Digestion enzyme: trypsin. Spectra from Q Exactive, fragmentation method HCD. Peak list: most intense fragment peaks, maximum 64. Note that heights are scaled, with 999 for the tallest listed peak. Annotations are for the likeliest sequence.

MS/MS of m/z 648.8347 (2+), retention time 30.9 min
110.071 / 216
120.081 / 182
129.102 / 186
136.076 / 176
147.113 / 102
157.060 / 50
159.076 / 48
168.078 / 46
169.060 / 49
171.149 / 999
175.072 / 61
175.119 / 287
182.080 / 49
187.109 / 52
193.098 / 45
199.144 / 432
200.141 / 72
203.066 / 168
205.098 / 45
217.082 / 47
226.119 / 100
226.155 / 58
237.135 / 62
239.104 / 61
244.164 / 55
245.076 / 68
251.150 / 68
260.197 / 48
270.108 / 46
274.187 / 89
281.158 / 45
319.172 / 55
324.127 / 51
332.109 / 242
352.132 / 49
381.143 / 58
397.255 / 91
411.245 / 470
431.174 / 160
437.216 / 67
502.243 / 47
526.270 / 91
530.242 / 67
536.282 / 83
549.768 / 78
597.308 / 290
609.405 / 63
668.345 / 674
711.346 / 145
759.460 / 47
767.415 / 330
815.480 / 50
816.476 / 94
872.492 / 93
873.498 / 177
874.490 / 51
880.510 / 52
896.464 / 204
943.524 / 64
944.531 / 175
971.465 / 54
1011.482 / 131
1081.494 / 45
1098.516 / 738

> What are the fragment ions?
175.119 y1 +R, 274.187 y2 +V, 411.245 y3 +H, 526.270 y4 +D, 597.308 y5 +A, 668.345 y6 +A, 767.415 y7 +V, 896.464 y8 +E, 1011.482 y9 +D, 1098.516 y10 +S, 549.768 y10 2+, 199.144 b2 +VV, 530.242 b5 +SDE, 1081.494 y10-NH3, 171.149 a2, 175.072 internal SD-CO, 187.109 internal VS, 203.066 internal SD, 217.082 internal DE-CO, 237.135 internal HV, 245.076 internal DE, 324.127 internal ADH, 332.109 internal SDE, 431.174 internal VSDE, 110.071 Imm-H

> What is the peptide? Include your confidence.
VVSDEVAADHVR (confidence 99%)

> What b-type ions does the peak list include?
b2 and b5.

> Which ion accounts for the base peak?
m/z 171.149, ion a2, the first 2 residues (VV), charge 1+, minus CO.

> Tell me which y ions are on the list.
y1, y2, y3, y4, y5, y6, y7, y8, y9 and y10.

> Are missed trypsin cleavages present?
Missed sites: 0.